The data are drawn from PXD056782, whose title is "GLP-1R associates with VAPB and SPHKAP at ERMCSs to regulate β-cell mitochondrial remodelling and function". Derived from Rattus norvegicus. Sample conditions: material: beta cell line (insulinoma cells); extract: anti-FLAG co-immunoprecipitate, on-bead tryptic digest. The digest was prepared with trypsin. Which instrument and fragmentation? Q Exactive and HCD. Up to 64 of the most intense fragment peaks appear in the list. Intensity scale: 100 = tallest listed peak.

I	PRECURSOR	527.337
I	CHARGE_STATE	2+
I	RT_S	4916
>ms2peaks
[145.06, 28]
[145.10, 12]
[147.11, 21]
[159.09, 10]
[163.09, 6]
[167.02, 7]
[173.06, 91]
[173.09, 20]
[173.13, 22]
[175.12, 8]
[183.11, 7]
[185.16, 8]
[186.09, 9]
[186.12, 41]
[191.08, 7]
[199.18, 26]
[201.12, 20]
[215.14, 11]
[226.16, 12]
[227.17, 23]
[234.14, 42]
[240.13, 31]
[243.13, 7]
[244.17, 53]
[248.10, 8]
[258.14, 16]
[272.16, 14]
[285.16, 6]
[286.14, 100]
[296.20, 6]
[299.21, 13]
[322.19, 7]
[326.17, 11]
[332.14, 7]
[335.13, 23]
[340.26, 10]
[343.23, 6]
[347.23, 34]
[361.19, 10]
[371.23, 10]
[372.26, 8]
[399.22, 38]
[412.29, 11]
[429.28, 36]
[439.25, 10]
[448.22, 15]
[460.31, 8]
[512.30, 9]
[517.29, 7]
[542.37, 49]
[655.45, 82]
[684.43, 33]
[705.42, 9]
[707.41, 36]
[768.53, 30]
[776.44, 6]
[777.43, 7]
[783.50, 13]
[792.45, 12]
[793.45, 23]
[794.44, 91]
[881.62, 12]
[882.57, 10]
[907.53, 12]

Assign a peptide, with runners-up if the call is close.
[Carbamyl]-ELILLGKPK
Est. probability: 0.90
Next best: none close

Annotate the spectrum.
145.06 is a1, 147.11 is y1, 173.06 is b1, 186.12 is int. GK, 199.18 is int. LI-28, 226.16 is y2-18, 227.17 is int. LI, 244.17 is y2, 258.14 is a2, 286.14 is b2, 299.21 is int. LGK, 340.26 is int. LIL, 371.23 is a3, 372.26 is y3, 399.22 is b3, 412.29 is int. LLGK, 429.28 is y4, 512.30 is b4, 542.37 is y5, 655.45 is y6, 768.53 is y7, 881.62 is y8

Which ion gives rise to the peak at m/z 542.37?
The m/z 542.37 peak is y5, meaning the last 5 residues (LGKPK), charge 1+.

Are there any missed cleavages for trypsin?
No missed sites.

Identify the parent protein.
Transcription factor A, mitochondrial (Tfam, Q91ZW1), residues 147 to 155.